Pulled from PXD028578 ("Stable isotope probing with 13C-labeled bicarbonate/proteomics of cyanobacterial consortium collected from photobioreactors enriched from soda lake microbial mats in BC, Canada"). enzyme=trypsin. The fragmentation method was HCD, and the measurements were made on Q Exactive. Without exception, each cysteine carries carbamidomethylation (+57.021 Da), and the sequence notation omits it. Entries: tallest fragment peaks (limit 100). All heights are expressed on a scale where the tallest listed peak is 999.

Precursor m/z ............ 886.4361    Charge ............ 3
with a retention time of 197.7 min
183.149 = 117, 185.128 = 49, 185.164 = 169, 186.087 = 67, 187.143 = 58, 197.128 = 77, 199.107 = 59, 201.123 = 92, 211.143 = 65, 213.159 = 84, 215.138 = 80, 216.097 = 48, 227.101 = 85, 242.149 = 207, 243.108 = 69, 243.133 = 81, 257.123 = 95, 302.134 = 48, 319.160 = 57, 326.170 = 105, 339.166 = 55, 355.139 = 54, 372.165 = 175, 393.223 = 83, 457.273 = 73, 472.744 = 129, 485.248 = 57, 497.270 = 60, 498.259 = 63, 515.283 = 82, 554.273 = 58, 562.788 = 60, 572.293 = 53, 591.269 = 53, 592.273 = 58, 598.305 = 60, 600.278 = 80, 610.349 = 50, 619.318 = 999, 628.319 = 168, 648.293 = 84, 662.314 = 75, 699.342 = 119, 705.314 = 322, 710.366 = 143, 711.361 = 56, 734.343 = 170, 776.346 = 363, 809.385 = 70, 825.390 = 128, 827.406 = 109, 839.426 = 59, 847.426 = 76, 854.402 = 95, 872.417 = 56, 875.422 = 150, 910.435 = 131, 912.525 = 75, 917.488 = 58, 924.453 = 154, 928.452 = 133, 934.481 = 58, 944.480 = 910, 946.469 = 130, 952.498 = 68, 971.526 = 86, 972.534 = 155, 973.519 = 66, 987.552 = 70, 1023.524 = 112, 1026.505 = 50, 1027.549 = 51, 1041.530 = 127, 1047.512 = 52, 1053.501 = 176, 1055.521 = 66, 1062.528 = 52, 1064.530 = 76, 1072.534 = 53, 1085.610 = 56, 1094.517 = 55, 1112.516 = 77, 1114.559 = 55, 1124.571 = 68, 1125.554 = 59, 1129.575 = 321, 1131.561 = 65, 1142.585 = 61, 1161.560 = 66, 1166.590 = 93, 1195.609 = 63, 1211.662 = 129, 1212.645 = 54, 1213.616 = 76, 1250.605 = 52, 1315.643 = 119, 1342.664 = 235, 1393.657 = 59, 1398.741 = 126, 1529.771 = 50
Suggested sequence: AYHLDVQTITAEWGQPLDPEAFR
Conf.: 99%
Formula: C121H177N31O37 | Bond coverage: 17 of 22 | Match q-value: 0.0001
What each peak is:
393.223: y3
619.318: y5
734.343: y6
847.426: y7
944.480: y8
472.744: y8++
1072.534: y9
1129.575: y10
1315.643: y11
372.165: b3
485.248: b4
600.278: b5
699.342: b6
827.406: b7
928.452: b8
1041.530: b9
1142.585: b10
1213.616: b11
1342.664: b12
1055.521: y9-NH3
1112.516: y10-NH3
809.385: b7-H2O
910.435: b8-H2O
1023.524: b9-H2O
1124.571: b10-H2O
1125.554: b10-NH3
562.788: b10-H2O++
1195.609: b11-H2O
598.305: b11-H2O++
183.149: int(PL-CO)
186.087: int(GQ)
187.143: int(TI-CO)
197.128: int(TI-H2O)
199.107: int(PE-CO)
211.143: int(PL)
215.138: int(TI)
227.101: int(PE)
302.134: int(TAE)
326.170: int(PLD)